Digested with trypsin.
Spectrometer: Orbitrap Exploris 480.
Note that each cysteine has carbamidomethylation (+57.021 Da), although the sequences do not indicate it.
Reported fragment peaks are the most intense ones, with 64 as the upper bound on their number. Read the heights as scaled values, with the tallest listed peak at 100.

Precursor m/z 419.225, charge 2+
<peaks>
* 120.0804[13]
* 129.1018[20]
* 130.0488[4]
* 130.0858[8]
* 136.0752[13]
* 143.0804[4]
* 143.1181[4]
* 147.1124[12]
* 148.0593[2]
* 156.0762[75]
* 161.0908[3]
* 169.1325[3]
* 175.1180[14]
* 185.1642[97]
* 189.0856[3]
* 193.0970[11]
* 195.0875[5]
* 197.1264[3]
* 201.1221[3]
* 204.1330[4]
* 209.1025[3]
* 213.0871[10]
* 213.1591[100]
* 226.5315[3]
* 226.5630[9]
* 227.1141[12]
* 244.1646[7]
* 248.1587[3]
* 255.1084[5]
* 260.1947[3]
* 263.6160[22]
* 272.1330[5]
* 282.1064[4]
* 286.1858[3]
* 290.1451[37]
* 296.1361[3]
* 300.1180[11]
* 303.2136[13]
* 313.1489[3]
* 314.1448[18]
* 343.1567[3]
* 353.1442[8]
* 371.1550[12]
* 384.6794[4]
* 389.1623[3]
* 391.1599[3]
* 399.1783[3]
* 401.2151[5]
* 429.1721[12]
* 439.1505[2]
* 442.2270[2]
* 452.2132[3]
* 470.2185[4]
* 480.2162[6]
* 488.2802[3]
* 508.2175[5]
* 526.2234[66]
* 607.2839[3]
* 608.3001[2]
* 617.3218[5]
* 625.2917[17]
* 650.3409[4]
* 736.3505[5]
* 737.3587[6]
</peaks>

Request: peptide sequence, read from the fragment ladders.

Precursor record: m/z 419.225 | charge 2+ | neutral mass 836.435 Da.

From the C-terminus, the y series, with water plus one proton (19.018) as its origin:
y1 156.0762: +137.0584 = H
y2 227.1141: +71.0379 = A
y3 314.1448: +87.0307 = S
y4 429.1721: +115.0273 = D
y5 526.2234: +97.0513 = P
y6 625.2917: +99.0683 = V
Last y -> MH+ (whole peptide): 212.15 = a gap that could be L/I + V

The steps fix (212.15 Da)VPDSAH, where a mass stands for residues that they leave open.

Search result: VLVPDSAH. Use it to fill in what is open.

VL weighs 212.152, for the gap of 212.15.
Peptide mass: 836.439 Da (calculated).

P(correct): 99%
Explained peaks:
156.08,y1
169.13,int. VP-CO
185.16,a2
197.13,int. VP
209.10,y2-H2O
213.09,int. PD
213.16,b2
227.11,y2
263.62,y5++
282.11,int. PDS-H2O
296.14,y3-H2O
300.12,int. PDS
313.15,y6++
314.14,y3
371.16,int. PDSA
429.17,y4
508.22,y5-H2O
526.22,y5
607.28,y6-H2O
625.29,y6